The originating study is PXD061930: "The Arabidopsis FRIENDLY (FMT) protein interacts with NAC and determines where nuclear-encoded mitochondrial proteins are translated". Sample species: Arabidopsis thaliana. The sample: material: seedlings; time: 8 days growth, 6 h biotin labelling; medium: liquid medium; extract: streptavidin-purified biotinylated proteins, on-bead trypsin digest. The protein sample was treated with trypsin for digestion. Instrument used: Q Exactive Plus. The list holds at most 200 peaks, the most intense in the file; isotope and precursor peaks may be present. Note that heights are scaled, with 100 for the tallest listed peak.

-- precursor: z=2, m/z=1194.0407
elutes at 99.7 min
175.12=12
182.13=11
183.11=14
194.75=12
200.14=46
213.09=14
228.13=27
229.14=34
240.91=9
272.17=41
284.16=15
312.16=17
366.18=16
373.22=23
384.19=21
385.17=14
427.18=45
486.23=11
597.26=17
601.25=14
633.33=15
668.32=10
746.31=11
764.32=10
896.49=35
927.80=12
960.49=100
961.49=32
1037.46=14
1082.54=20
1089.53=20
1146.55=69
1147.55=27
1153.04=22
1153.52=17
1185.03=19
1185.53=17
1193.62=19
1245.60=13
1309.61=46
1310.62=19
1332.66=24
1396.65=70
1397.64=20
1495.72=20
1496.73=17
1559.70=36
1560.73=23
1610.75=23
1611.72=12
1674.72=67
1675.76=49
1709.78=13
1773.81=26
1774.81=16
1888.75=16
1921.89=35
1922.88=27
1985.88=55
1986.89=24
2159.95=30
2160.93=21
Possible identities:
  QVSSPDVDYSYGEPTEM[Oxidation]LTPR [99%]
Elemental formula: C102H155N25O39S
Theoretical neutral mass: 2386.0635 Da
Mass error: +1.4 ppm
Share of listed intensity explained: 70%
Bonds covered: 14 of 20
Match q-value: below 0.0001
Species: Arabidopsis thaliana
Neutral mass: 2386.067 Da
Order not fixed by the main ion series: Q1-V2, P5-D6, P14-E16, M17-L18
Ions assigned: 175.12: y1, 200.14: a2, 213.09: internal PD, 228.13: b2, 272.17: y2, 312.16: internal PDV, 373.22: y3, 384.19: b4-H2O, 385.17: b4-NH3, 427.18: internal PDVD, 597.26: b6-NH3, 633.33: y5, 896.49: y8-CH4SO, 960.49: y8, 961.49: y8 13C, 1082.54: y10-CH4SO, 1089.53: y9, 1146.55: y10, 1147.55: y10 13C, 1185.03: parent-H2O++, 1185.53: parent-H2O++ 13C, 1309.61: y11, 1310.62: y11 13C, 1396.65: y12, 1559.70: y13, 1610.75: y14-CH4SO, 1674.72: y14, 1773.81: y15, 1774.81: y15 13C, 1921.89: y17-CH4SO, 1922.88: y17-CH4SO 13C, 1985.88: y17, 1986.89: y17 13C, 2159.95: y19